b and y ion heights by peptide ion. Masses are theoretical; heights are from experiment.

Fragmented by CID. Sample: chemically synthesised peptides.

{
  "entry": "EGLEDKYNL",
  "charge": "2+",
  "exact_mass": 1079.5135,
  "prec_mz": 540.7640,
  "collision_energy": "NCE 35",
  "ms2": {"475.217": [100, "b8++"], "409.208": [56, "y3+"], "652.330": [44, "y5+"], "781.373": [37, "y6+"], "246.145": [19, "y2+"], "835.383": [17, "b7+"], "300.155": [13, "b3+"], "447.732": [13, "y7++"], "949.426": [13, "b8+"], "429.198": [11, "b4+"], "476.243": [11, "y8++"], "391.190": [7, "y6++"], "187.071": [6, "b2+"], "951.478": [6, "y8+"], "894.457": [5, "y7+"], "269.155": [2, "y4++"], "336.664": [2, "b6++"], "672.320": [2, "b6+"]}
}

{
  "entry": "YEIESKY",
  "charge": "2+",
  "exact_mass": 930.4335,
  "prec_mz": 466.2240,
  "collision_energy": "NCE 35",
  "ms2": {"639.335": [100, "y5+"], "293.113": [66, "b2+"], "526.251": [21, "y4+"], "750.367": [18, "b6+"], "397.208": [14, "y3+"], "182.081": [13, "y1+"], "406.197": [8, "b3+"], "535.240": [6, "b4+"], "768.377": [6, "y6+"], "375.687": [5, "b6++"], "622.272": [4, "b5+"], "310.176": [2, "y2+"], "320.171": [2, "y5++"], "384.692": [1, "y6++"]}
}

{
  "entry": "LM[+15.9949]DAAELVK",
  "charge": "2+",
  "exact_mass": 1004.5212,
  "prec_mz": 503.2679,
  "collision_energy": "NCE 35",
  "ms2": {"745.409": [100, "y7+"], "447.191": [22, "b4+"], "261.127": [13, "b2+"], "630.382": [13, "y6+"], "559.345": [11, "y5+"], "892.444": [10, "y8+"], "376.154": [7, "b3+"], "760.355": [6, "b7+"], "359.265": [5, "y3+"], "488.308": [5, "y4+"], "859.423": [5, "b8+"], "246.181": [4, "y2+"], "647.271": [2, "b6+"], "147.113": [1, "y1+"]}
}